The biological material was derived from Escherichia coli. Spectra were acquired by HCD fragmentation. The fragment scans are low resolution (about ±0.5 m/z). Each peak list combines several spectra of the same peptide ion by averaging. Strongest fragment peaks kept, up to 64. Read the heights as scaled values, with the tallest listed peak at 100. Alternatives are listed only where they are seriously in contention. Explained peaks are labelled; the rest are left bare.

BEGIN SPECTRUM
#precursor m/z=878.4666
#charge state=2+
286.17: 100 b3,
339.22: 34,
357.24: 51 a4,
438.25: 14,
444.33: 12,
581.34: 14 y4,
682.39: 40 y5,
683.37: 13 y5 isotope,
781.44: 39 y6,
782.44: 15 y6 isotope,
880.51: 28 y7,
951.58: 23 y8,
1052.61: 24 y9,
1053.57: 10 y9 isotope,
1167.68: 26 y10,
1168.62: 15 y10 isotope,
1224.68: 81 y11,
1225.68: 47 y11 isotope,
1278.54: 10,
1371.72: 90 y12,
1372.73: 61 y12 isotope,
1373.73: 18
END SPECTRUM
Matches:
* IDGVFGDTAVVTEWL[+6.0201]K | near certain, 99%
PTMs: a heavy SILAC label on L15 | Elemental formula: C75[13C]6H124N18O25 | Monoisotopic mass: 1754.9186 Da | Matched intensity: 88% | Source protein: Putative ABC transporter arginine-binding protein 2 (artI, P30859) | Position in protein: 168-183